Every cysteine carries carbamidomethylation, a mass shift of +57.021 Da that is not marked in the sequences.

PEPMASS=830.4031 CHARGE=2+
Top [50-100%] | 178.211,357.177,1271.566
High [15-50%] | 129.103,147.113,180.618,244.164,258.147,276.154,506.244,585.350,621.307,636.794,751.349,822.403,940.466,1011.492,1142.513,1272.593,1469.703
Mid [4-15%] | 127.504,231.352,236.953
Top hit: RHELSTSEAMELEK [highly likely, 90%]
Modifications: none | Calculated mass: 1658.7934 Da | Mass error: -1.0 ppm | Protein: Nucleoprotein TPR (LOC113495827, A0A7E5VQQ7) | Order not fixed by the main ion series: R1-E8
Explained peaks: b11+ 1271.566, b9++ 506.244, y2+ 276.154, b8+ 940.466, b9+ 1011.492, y2-H2O+ 258.147, b10+ 1142.513, y1+ 147.113, y1-H2O+ 129.103

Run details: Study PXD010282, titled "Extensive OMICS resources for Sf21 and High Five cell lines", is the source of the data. Organisms in this study: Spodoptera frugiperda and Trichoplusia ni. Sample conditions: strain: High Five; material: cells; extract: tryptic peptides, high pH reversed-phase prefractionated; method: MaxQuant Andromeda peak list, HCD FTMS. Digestion protease: trypsin. These are deconvoluted peaks, so an ion of higher charge, the precursor included, can appear at its 1+ m/z.